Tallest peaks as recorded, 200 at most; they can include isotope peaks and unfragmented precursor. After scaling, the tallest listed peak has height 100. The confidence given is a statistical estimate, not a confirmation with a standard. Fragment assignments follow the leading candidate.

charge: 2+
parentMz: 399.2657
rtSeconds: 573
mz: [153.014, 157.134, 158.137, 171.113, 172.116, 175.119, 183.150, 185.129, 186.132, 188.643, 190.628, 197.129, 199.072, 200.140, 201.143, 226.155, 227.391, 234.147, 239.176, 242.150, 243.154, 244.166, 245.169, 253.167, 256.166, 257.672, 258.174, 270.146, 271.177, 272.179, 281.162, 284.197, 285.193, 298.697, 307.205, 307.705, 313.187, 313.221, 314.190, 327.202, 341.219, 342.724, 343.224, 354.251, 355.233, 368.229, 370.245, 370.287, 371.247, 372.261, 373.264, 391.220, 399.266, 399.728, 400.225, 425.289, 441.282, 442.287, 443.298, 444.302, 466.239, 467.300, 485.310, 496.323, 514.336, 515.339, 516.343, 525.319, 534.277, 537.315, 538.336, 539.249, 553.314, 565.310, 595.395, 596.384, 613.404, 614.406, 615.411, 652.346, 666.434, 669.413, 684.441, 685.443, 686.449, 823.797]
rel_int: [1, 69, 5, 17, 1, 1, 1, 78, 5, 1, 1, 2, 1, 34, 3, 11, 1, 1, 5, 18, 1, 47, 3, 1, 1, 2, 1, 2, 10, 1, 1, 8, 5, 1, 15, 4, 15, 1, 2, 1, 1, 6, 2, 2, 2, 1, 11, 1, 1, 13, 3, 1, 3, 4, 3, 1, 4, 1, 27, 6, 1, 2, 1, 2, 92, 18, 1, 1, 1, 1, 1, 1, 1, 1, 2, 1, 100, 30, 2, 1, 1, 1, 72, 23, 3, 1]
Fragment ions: 613.404 (y6), 514.336 (y5), 185.129 (b2), 157.134 (a2), 244.166 (y2), 200.140 (int(AK)), 614.406 (y6 M+1), 443.298 (y4), 242.150 (int(VAA)), 515.339 (y5 M+1), 171.113 (int(VA)), 307.205 (y6(2+)), 372.261 (y3), 370.245 (int(VAAK)), 226.155 (y2-H2O), 271.177 (int(AAK)), 284.197 (b3), 444.302 (y4 M+1), 186.132 (b2 M+1), 158.137 (a2 M+1), 307.705 (y6(2+) M+1), 201.143 (int(AK) M+1), 245.169 (y2 M+1), 399.266 (precursor(2+)), 373.264 (y3 M+1), 354.251 (y3-H2O), 615.411 (y6 M+2), 257.672 (y5(2+)), 355.233 (b4), 516.343 (y5 M+2), 371.247 (int(VAAK) M+1), 272.179 (int(AAK) M+1), 243.154 (int(VAA) M+1), 425.289 (y4-H2O), 368.229 (int(AAKP)), 258.174 (y5(2+) M+1), 172.116 (int(VA) M+1)
Putative peptide: AIVAAKPK
Est. probability: 75%
Competing matches: IAVAAKPK - 25%
The peaks leave doubt about the order of one residue pair.
Measured neutral mass: 796.517 Da

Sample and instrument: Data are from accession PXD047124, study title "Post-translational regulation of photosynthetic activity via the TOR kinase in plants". The sample under study is from Nicotiana benthamiana. The sample: material: leaf; treatment: biotin labelling; extract: streptavidin enrichment of biotinylated proteins. Digestion enzyme: trypsin. The peptide ions were fragmented by HCD; the mass spectrometer was Q Exactive.